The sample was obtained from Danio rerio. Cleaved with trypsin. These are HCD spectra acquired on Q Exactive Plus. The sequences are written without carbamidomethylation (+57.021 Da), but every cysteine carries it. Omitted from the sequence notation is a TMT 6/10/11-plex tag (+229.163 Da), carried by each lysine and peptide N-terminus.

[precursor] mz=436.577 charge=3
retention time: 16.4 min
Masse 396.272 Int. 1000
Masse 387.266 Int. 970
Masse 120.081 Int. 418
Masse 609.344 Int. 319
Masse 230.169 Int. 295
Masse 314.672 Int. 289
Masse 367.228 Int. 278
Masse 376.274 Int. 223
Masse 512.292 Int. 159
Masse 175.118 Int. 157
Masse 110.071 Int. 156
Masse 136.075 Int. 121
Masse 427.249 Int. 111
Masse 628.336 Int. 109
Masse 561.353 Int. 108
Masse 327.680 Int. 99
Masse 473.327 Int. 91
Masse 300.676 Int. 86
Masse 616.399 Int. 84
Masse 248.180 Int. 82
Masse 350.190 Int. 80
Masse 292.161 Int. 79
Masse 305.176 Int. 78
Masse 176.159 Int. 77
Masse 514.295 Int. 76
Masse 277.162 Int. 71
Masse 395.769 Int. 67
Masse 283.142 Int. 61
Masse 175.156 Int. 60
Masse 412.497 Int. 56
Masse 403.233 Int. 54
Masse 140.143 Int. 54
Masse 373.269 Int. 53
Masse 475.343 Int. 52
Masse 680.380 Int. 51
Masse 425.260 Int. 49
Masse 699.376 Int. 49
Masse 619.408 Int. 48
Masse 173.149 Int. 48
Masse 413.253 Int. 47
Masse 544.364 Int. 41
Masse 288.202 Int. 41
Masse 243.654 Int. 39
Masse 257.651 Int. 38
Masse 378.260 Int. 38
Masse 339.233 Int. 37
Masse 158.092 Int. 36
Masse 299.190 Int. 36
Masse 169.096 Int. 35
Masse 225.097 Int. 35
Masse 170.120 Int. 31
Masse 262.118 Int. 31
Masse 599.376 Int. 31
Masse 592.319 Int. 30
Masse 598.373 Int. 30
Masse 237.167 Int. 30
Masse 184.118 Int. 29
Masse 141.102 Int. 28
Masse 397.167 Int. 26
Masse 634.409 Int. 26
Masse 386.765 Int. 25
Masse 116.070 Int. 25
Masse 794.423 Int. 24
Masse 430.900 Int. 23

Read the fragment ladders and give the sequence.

For precursor m/z 436.577 and charge 3+: neutral mass 1306.709 Da.

y series, reading in from the C-terminus, initial value water plus a proton (19.018):
y1 175.118: +156.100 = R
y2 288.202: +113.084 = L/I
y3 425.260: +137.058 = H
y4 512.292: +87.032 = S
y5 609.344: +97.052 = P
y6 680.380: +71.036 = A
y7 794.423: +114.043 = N
Gap from the last y ion to MH+: 513.29 = maybe F + H, after taking off the terminal +229.16; order not shown

The b ions, taken from the N-terminus, build up from a proton (1.007):
b1 367.228: +366.221 = H with the terminal +229.16
b2 514.295: +147.067 = F
b3 628.336: +114.041 = N
b4 699.376: +71.040 = A

The peptide assignment is HFNAPSHIR, for which the calculated mass is 1306.710 Da. The ladders do not distinguish L from I.

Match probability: 0.99
Fragment annotation:
120.081 → imm(F)
609.344 → y5
230.169 → intact tag
314.672 → b3^2+
367.228 → b1
512.292 → y4
175.118 → y1
110.071 → imm(H)
628.336 → b3
350.190 → b4^2+
305.176 → y5^2+
514.295 → b2
680.380 → y6
425.260 → y3
699.376 → b4
288.202 → y2
257.651 → b2^2+
339.233 → a1
158.092 → y1-NH3
592.319 → y5-NH3
184.118 → b1^2+
794.423 → y7
430.900 → parent-NH3^3+